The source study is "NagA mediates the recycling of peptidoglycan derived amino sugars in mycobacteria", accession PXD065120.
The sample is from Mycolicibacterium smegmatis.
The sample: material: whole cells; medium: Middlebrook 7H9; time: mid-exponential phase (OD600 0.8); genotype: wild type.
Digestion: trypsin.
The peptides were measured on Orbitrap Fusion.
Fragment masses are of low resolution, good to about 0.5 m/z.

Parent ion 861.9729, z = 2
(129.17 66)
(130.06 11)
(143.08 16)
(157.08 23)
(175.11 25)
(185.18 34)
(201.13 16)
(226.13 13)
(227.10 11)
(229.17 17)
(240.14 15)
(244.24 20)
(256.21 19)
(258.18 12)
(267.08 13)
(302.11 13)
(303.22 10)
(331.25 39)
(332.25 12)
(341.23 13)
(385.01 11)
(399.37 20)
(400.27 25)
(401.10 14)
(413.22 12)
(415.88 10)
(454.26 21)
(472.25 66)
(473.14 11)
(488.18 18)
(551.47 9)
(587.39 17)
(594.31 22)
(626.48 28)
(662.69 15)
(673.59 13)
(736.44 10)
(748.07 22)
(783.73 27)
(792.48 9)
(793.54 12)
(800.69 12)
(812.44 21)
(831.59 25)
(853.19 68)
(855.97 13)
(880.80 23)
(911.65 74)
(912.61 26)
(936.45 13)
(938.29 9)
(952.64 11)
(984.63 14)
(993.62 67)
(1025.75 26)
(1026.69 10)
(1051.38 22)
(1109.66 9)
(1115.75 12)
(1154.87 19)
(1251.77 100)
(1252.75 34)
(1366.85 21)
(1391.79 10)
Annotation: y1 at 175.11; y5 at 587.39; y8 at 911.65; y9 at 1025.75; y11 at 1251.77; y11 2+ at 626.48; y12 at 1366.85; y13 2+ at 748.07; b2 at 229.17; b4 at 472.25; b7 at 812.44; y1-H2O at 157.08; y2-H2O at 256.21; b4-H2O at 454.26; a2 at 201.13; prec-H2O 2+ at 853.19; b4 isotope at 473.14; y8 isotope at 912.61; y9 isotope at 1026.69; y11 isotope at 1252.75
Matches:
#1 VEKDPENPQVVLTVR, probability 99%
Calculated monoisotopic mass: 1721.9312 Da
Precursor error: +0.0 ppm
Explained intensity: 45%
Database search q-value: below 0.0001
Order taken from the database: V1-E2, P5-E6, P8-V10, V11-V14